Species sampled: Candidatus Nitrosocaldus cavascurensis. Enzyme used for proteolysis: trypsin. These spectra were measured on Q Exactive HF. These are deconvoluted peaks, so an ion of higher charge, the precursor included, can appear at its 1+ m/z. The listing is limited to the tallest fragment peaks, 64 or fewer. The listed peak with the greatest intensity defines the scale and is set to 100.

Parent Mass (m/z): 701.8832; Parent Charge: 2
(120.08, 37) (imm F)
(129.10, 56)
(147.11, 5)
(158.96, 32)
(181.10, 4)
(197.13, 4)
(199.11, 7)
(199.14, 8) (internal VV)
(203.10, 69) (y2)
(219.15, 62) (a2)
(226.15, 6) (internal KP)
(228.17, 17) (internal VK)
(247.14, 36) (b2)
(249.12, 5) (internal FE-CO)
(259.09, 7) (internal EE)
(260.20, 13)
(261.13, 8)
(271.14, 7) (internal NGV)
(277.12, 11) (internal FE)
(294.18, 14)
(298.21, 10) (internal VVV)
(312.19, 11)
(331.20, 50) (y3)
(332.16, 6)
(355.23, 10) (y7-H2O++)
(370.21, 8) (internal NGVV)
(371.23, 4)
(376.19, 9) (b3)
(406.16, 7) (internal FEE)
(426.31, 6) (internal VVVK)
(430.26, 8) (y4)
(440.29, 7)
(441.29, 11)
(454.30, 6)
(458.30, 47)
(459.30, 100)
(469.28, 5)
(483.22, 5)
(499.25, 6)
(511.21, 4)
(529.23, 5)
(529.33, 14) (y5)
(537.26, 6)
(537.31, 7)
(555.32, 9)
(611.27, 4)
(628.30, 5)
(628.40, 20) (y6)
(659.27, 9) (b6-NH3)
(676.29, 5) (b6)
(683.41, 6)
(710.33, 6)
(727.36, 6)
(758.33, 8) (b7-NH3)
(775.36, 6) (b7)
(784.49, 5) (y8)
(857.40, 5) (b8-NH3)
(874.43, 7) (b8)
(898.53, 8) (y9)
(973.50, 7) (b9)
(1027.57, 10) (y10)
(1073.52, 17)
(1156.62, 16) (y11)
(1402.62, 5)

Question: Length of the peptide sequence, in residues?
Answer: The peptide has 13 residues.

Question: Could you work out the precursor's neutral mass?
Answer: 1401.752 Da, from (m/z − 1.00728) × 2.

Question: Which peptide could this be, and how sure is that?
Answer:
#1 VFEENGVVVVKPS	99%

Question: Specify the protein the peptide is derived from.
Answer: Uncharacterized protein (NCAV_0122, A0A2K5ANV6), residues 851 to 863.

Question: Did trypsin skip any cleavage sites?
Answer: The peptide contains none.

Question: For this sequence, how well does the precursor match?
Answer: Taking 701.8825 as the calculated m/z, the error equals +1.0 ppm.

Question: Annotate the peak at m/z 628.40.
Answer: The ion y6 gives the peak at m/z 628.40; it corresponds to the last 6 residues (VVVKPS), charge 1+.